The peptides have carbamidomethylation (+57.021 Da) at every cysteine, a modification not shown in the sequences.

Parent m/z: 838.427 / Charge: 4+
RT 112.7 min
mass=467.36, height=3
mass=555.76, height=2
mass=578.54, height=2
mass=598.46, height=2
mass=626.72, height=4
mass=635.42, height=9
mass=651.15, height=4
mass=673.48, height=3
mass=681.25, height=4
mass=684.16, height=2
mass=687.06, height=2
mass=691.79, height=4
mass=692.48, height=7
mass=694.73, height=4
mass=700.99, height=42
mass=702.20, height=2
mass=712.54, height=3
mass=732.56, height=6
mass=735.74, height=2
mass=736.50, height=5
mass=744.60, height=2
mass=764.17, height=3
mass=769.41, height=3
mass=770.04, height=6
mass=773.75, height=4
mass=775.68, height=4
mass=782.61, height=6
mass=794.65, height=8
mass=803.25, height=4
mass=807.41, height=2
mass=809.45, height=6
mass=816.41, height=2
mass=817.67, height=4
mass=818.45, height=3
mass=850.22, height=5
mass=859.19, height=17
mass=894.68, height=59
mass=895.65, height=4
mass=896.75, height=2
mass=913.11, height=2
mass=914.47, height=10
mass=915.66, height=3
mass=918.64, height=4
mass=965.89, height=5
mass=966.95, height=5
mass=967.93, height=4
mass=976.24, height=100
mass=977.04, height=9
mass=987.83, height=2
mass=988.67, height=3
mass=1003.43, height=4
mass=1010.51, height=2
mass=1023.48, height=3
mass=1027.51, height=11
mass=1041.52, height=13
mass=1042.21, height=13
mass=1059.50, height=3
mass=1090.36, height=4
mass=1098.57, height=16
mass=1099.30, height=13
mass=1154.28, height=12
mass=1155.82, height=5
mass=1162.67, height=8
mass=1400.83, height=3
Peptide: KLNEINSDIQNMYAENQGLLETDKTIIDK - 0.45; alternatively KINEINSDIQNMYAENQGLLETDKTIIDK - 0.45
The I/L forms fit the peaks equally well.
Annotation under the best match: 598.46 -> b5, 635.42 -> b11++, 700.99 -> b12++, 712.54 -> b6, 794.65 -> y14++, 859.19 -> y15++, 894.68 -> y16++, 914.47 -> b8, 915.66 -> b8 iso1, 976.24 -> y17++, 1003.43 -> b17++, 1010.51 -> b9-NH3, 1027.51 -> b9, 1041.52 -> y18++, 1098.57 -> y19++, 1162.67 -> y20++, 1400.83 -> b12

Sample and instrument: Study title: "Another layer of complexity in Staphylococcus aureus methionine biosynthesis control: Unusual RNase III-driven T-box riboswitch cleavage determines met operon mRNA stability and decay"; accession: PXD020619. The sample was sourced from Staphylococcus aureus subsp. aureus str. Newman. Protease for the digest: trypsin. The peptide ions were fragmented by CID. The fragment scans are low resolution (about ±0.5 m/z).